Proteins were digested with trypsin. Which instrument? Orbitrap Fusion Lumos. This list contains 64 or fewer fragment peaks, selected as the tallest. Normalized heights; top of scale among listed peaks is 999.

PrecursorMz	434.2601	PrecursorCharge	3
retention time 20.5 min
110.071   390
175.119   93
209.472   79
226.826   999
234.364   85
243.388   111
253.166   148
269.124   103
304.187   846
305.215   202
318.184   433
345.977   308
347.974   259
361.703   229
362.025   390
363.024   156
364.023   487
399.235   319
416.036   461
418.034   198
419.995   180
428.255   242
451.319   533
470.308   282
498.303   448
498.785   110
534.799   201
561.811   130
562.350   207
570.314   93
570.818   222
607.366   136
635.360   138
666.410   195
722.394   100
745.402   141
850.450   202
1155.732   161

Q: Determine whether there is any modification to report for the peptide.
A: Yes. Modification(s): a TMTpro tag on K8.

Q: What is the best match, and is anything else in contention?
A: LREVHSQK(tmtpro) (high)

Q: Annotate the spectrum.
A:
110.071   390 immonium H
175.119   93 none
209.472   79 none
226.826   999 none
234.364   85 none
243.388   111 none
253.166   148 b2-17
269.124   103 none
304.187   846 none
305.215   202 tag ion
318.184   433 b5^2+
345.977   308 none
347.974   259 none
361.703   229 b6^2+
362.025   390 none
363.024   156 none
364.023   487 none
399.235   319 b3
416.036   461 none
418.034   198 none
419.995   180 none
428.255   242 precursor-18^3+
451.319   533 y1
470.308   282 a4
498.303   448 b4
498.785   110 none
534.799   201 none
561.811   130 none
562.350   207 y2-17
570.314   93 none
570.818   222 none
607.366   136 a5
635.360   138 b5
666.410   195 y3
722.394   100 b6
745.402   141 none
850.450   202 b7
1155.732   161 none

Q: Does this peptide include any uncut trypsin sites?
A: Yes: after R2 (1 in all).